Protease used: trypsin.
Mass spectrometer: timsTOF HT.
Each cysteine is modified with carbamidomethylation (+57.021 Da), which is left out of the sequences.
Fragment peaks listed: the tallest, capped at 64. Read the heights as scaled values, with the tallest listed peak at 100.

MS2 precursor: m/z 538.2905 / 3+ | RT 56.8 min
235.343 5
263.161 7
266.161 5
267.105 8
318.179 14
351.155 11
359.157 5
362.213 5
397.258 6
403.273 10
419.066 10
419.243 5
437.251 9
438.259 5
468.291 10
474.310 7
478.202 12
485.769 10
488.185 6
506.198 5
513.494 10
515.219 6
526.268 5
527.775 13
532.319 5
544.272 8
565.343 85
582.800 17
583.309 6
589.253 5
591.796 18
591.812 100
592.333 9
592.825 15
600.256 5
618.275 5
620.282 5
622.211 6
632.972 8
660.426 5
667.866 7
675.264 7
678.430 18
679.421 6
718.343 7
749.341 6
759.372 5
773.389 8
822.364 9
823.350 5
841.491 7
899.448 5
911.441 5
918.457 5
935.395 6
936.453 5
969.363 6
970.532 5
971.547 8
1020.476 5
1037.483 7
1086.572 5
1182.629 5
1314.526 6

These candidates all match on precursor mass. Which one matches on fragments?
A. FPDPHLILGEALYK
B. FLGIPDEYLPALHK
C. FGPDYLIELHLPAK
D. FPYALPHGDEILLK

Answer: B (FLGIPDEYLPALHK).

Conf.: 0.99
Peak identities: 397.258 y_3 +LHK, 468.291 y_4 +A, 565.343 y_5 +P, 678.430 y_6 +L, 841.491 y_7 +Y, 970.532 y_8 +E, 485.769 y_8^2+, 1182.629 y_10 +PD, 591.812 y_10^2+, 318.179 b_3 +FLG, 266.161 y_2-18, 582.800 y_10-18^2+, 667.866 y_12-18^2+, 618.275 int. PDEYL